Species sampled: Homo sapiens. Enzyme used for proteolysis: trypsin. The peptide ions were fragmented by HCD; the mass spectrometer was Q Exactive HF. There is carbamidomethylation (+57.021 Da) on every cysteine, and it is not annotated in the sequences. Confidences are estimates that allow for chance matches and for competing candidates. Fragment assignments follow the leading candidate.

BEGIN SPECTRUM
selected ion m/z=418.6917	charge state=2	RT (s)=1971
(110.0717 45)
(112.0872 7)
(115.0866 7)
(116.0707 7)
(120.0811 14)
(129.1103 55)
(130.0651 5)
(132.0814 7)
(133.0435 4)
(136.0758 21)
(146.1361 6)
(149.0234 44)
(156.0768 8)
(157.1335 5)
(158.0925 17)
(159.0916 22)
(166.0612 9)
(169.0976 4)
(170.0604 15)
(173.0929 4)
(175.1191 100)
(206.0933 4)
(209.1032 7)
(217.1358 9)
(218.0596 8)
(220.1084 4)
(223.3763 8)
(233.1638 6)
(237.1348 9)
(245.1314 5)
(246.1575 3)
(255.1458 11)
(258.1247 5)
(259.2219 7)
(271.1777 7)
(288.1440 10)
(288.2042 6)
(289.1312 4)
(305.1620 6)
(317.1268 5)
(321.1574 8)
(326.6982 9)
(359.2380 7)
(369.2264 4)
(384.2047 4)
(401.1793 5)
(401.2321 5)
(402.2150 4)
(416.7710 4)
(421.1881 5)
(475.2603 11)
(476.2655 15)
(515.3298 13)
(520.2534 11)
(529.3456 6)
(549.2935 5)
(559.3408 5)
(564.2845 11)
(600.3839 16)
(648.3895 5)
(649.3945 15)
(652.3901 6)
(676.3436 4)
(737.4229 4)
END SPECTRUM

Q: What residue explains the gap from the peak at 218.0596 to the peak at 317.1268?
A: Taking the difference yields 99.0672, in agreement with valine (V), residue mass 99.0684.

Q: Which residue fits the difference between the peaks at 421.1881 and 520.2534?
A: Delta = 99.0653; match: valine (V) (residue mass 99.0684).

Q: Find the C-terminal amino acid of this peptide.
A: Arginine, i.e. R.

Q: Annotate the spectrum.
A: 175.12 y1 +R; 421.19 y3 +MD; 520.25 y4 +V; 676.34 y6 +GV; 218.06 b2 +CG; 317.13 b3 +V; 158.09 y1-NH3; 133.04 a1; 289.13 a3; 112.09 imm. R-NH3

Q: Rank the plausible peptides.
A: CGVVMDR
Certainty: probable
Other candidates: none found

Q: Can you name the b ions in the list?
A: b2 and b3.

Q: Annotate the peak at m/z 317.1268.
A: m/z 317.1268 is assigned as b3, that is, the first 3 residues (CGV), charge 1+.

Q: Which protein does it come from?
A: Alpha-adducin (ADD1, P35611), residues 525 to 531.